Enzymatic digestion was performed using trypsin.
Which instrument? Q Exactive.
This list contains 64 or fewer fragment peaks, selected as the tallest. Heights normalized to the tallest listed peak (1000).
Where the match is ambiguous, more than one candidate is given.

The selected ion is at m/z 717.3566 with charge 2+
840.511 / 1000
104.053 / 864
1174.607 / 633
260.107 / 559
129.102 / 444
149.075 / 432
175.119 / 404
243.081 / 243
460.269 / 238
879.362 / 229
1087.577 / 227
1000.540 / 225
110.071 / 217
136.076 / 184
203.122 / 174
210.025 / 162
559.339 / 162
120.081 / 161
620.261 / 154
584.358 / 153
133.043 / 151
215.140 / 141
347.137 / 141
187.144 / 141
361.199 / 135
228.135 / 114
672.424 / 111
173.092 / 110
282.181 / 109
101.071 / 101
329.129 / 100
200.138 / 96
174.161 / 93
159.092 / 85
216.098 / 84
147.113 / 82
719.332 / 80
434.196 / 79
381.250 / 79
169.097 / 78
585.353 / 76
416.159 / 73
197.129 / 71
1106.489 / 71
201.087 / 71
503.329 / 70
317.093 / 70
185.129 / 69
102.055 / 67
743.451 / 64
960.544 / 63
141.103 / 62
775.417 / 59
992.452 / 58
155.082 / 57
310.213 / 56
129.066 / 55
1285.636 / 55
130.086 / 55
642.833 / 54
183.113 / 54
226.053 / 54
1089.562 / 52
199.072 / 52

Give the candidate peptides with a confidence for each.
MQSSC(cam)PALVVWR
Reliability: 0.99
Close rivals: -

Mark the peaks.
175.119 y1 +R | 361.199 y2 +W | 460.269 y3 +V | 559.339 y4 +V | 672.424 y5 +L | 743.451 y6 +A | 840.511 y7 +P | 1000.540 y8 +C(cam) | 1087.577 y9 +S | 1174.607 y10 +S | 260.107 b2 +MQ | 347.137 b3 +S | 1285.636 y11-NH3 | 642.833 y11-H2O++ | 243.081 b2-NH3 | 329.129 b3-H2O | 416.159 b4-H2O | 141.103 int PA-CO | 169.097 int PA | 185.129 int AL | 216.098 int QS | 282.181 int PAL | 381.250 int PALV | 101.071 Q immonium | 104.053 M immonium | 133.043 C(cam) immonium | 159.092 W immonium

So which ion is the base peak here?
The peak at m/z 840.511 comes from y7, that is, the last 7 residues (PALVVWR), charge 1+.

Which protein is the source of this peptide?
Signal recognition particle subunit SRP68 (BN1205_076480, A0A0F7UWW5), residues 307 to 318.

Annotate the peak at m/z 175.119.
m/z 175.119 is due to y1, that is, the last residue (R), charge 1+.